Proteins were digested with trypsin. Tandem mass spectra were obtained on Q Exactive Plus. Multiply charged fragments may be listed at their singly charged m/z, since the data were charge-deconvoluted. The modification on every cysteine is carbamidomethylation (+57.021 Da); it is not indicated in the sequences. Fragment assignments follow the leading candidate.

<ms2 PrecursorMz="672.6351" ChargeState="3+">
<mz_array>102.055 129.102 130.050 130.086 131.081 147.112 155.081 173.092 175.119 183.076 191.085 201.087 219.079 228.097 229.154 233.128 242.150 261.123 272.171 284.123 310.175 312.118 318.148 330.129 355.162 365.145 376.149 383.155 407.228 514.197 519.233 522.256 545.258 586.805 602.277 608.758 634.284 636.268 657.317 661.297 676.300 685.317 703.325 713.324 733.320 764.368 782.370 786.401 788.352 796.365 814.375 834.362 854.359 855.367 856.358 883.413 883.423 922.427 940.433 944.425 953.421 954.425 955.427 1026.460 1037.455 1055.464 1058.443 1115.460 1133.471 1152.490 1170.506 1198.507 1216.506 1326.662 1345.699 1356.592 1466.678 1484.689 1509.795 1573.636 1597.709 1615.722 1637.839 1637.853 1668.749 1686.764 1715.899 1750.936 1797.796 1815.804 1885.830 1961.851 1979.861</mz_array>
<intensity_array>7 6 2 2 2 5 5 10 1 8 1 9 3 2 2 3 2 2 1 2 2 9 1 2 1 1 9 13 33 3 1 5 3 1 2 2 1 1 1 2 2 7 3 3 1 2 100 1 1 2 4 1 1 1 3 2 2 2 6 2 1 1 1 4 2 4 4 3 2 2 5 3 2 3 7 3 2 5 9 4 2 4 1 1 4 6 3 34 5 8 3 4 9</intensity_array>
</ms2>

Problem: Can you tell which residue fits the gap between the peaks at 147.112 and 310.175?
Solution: It works out to 163.063, which fits tyrosine (Y) (residue mass 163.063).

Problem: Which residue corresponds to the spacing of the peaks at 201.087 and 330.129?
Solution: The spacing of 129.042 matches glutamate (E), whose residue mass is 129.043.

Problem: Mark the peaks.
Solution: 102.055 -> a1, 129.102 -> y1-H2O, 130.086 -> y1-NH3, 147.112 -> y1, 173.092 -> a2, 183.076 -> b2-H2O, 201.087 -> b2, 233.128 -> int(PY-CO), 261.123 -> int(PY), 310.175 -> y2, 312.118 -> b3-H2O, 330.129 -> b3, 376.149 -> int(PYD), 383.155 -> b4-H2O, 407.228 -> y3, 514.197 -> b5-H2O, 519.233 -> y9-H2O++, 522.256 -> y4, 608.758 -> b12-H2O++, 636.268 -> int(PYDPY), 685.317 -> y5, 713.324 -> b7-H2O, 782.370 -> y6, 814.375 -> b8-H2O, 883.423 -> y7, 922.427 -> y8-H2O, 940.433 -> y8, 1037.455 -> y9-H2O, 1055.464 -> y9, 1058.443 -> b10-H2O, 1115.460 -> b11-H2O, 1133.471 -> b11, 1216.506 -> b12-H2O, 1356.592 -> y12, 1466.678 -> y13-H2O, 1484.689 -> y13, 1597.709 -> y14-H2O, 1615.722 -> y14, 1668.749 -> y15-H2O, 1686.764 -> y15, 1797.796 -> y16-H2O, 1815.804 -> y16

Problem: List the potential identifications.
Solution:
1) EAEAMKATEDGTPYDPYK [99%]

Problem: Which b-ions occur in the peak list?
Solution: b2, b3 and b11.